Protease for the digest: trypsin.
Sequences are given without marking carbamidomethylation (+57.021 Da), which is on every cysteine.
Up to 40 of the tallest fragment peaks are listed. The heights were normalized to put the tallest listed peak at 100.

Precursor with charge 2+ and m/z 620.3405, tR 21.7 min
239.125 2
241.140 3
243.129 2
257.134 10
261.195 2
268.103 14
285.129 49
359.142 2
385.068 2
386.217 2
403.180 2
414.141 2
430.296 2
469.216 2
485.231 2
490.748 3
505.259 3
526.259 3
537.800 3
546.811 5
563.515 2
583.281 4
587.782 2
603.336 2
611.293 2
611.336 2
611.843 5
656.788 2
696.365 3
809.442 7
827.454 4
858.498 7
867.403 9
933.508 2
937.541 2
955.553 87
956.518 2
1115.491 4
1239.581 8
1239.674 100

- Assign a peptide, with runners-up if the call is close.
  FHPSVNQGILK
Confidence in the match: firm, 99%

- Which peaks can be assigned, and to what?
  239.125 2 ?
241.140 3 ?
243.129 2 ?
257.134 10 a(2)
261.195 2 ?
268.103 14 ?
285.129 49 b(2)
359.142 2 ?
385.068 2 ?
386.217 2 ?
403.180 2 ?
414.141 2 ?
430.296 2 y(4)
469.216 2 b(4)
485.231 2 ?
490.748 3 b(9)++
505.259 3 ?
526.259 3 int. PSVNQ
537.800 3 y(10)-H2O++
546.811 5 y(10)++
563.515 2 ?
583.281 4 int. PSVNQG
587.782 2 ?
603.336 2 ?
611.293 2 ?
611.336 2 prec-H2O++
611.843 5 ?
656.788 2 ?
696.365 3 ?
809.442 7 ?
827.454 4 ?
858.498 7 y(8)
867.403 9 b(8)
933.508 2 ?
937.541 2 y(9)-H2O
955.553 87 y(9)
956.518 2 ?
1115.491 4 ?
1239.581 8 ?
1239.674 100 prec

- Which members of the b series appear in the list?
  b2, b4, b8 and b9.